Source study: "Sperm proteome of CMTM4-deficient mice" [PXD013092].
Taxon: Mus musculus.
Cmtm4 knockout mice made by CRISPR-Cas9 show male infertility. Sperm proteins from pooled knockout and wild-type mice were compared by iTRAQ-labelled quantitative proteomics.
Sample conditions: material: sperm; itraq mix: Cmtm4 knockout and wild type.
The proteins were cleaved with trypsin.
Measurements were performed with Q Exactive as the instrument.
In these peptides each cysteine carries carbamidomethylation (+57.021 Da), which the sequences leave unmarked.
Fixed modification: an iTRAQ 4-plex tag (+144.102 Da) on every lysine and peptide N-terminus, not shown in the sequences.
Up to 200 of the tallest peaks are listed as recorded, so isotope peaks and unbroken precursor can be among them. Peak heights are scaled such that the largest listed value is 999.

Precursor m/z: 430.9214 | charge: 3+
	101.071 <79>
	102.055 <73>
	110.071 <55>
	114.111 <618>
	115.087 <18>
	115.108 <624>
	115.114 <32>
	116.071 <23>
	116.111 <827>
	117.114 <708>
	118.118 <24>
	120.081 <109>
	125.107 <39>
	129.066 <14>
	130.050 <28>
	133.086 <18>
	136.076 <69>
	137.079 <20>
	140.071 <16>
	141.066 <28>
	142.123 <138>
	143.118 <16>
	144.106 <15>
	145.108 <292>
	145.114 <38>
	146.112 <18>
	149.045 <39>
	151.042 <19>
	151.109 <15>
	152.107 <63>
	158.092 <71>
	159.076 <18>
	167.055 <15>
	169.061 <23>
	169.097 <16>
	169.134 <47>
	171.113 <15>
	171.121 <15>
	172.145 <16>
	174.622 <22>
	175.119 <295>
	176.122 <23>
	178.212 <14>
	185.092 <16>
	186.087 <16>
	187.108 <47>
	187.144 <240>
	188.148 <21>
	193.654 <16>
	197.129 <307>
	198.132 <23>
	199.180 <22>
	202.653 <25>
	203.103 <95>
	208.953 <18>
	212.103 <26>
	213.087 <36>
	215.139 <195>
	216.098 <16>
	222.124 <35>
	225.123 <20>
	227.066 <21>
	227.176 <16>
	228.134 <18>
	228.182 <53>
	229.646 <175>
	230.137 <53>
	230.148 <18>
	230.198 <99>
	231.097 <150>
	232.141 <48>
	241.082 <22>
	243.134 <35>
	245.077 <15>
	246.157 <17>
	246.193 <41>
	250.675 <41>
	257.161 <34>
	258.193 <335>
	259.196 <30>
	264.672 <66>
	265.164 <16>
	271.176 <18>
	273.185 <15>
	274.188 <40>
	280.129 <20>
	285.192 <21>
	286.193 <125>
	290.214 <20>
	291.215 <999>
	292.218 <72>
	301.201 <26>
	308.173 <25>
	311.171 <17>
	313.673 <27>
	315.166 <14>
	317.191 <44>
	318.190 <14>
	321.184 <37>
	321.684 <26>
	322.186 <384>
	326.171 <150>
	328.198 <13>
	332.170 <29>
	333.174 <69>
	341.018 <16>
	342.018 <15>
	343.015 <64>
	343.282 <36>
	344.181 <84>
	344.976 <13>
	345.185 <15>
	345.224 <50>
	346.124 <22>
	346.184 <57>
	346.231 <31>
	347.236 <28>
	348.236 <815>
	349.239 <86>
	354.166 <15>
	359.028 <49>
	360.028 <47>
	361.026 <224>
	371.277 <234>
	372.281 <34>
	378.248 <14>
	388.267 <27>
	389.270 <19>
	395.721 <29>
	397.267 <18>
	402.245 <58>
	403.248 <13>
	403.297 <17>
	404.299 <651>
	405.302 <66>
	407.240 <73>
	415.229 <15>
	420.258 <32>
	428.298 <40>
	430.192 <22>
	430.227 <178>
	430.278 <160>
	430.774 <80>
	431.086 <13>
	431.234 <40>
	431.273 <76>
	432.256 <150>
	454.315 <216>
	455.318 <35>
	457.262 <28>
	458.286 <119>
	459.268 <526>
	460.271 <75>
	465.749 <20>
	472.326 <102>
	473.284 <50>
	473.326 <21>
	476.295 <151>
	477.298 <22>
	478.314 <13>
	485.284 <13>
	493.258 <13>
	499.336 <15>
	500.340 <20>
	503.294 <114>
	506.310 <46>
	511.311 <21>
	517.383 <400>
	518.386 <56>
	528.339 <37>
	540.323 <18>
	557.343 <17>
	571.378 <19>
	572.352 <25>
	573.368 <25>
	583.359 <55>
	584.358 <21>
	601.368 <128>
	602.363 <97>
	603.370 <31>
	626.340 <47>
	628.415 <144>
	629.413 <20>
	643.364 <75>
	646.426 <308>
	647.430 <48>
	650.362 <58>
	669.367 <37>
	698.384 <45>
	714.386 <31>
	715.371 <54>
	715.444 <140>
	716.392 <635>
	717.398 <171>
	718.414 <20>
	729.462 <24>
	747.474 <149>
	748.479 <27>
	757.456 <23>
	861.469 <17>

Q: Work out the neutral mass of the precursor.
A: Evaluating 3 × (m/z − 1.00728) gives 1289.742 Da.

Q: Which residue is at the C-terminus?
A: Lysine, symbol K.

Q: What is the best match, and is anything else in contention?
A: LITEDVQGK
Probability correct: 0.99

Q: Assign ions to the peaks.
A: 101.071 is immonium Q | 102.055 is immonium E | 114.111 is reporter | 115.108 is reporter | 115.114 is reporter | 116.111 is reporter | 117.114 is reporter | 118.118 is reporter iso1 | 145.108 is whole tag | 146.112 is whole tag iso1 | 174.622 is y2^2 | 230.137 is y3-17^2 | 230.198 is a1 | 258.193 is b1 | 259.196 is b1 iso1 | 274.188 is y1-17 | 291.215 is y1 | 292.218 is y1 iso1 | 326.171 is internal-ITE-18 | 343.282 is a2 | 344.181 is internal-ITE | 345.185 is internal-ITE iso1 | 346.124 is internal-TED | 348.236 is y2 | 349.239 is y2 iso1 | 371.277 is b2 | 372.281 is b2 iso1 | 454.315 is b3-18 | 455.318 is b3-18 iso1 | 458.286 is y3-18 | 459.268 is y3-17 | 460.271 is y3-17 iso1 | 472.326 is b3 | 473.326 is b3 iso1 | 476.295 is y3 | 477.298 is y3 iso1 | 583.359 is b4-18 | 584.358 is b4-18 iso1 | 601.368 is b4 | 698.384 is b5-18 | 716.392 is b5 | 717.398 is b5 iso1